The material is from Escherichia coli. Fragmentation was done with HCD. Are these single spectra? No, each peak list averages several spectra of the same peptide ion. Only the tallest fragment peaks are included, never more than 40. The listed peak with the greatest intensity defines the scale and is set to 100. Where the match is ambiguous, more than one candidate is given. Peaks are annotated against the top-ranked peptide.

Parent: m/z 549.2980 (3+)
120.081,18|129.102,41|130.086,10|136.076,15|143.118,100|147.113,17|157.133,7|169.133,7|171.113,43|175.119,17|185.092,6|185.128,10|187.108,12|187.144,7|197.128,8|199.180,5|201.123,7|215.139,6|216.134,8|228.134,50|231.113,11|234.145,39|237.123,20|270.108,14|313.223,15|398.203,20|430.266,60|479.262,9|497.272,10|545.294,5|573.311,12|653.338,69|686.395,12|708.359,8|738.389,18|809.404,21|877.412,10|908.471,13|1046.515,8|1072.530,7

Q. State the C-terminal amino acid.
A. Lysine, i.e. K.

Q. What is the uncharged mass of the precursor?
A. 1644.872 Da, the result of (m/z minus 1.00728) times 3.

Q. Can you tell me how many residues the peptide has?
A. 16 residues in total.

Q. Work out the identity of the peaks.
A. 147.113 [y1], 234.145 [y2], 430.266 [y4], 545.294 [y5], 708.359 [y6], 809.404 [y7], 908.471 [y8], 653.338 [y12++], 171.113 [b2], 228.134 [b3], 129.102 [y1-H2O], 130.086 [y1-NH3], 216.134 [y2-H2O], 143.118 [a2], 169.133 [int PV-CO], 187.108 [int VS], 197.128 [int PV], 201.123 [int VT], 270.108 [int PGD], 398.203 [int PGDK], 497.272 [int PGDKV], 136.076 [imm. Y]

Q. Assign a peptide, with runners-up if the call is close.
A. AVGLPGDKVTYDPVSK (prob. 99%)

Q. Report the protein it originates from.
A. Signal peptidase I (lepB, P00803), residues 148 to 163.